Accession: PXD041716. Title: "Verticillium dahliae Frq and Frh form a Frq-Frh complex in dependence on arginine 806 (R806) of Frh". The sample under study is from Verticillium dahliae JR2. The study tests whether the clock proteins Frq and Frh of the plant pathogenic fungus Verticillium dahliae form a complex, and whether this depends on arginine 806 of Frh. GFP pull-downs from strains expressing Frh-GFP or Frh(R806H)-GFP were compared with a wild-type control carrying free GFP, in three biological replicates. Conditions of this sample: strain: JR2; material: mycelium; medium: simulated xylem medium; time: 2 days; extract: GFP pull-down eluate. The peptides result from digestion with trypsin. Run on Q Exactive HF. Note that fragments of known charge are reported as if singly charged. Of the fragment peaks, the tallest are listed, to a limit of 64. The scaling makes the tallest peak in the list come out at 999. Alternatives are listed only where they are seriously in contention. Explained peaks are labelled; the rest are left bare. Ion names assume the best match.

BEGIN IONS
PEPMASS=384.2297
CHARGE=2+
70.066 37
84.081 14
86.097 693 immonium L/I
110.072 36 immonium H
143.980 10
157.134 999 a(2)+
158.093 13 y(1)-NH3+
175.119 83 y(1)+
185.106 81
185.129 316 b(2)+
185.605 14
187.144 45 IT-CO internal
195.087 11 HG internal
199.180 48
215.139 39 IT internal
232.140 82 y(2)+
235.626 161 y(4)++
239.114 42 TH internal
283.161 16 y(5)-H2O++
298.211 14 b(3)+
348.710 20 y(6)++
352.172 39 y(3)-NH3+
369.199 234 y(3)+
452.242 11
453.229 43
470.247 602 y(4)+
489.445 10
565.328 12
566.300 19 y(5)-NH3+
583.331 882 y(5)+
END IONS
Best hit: AIITHGR 99%
Modifications: none
Intensity explained: 94%
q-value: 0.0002
Organism: Verticillium dahliae
Peptide ends: one end was not made by the enzyme
Order not fixed by the main ion series: none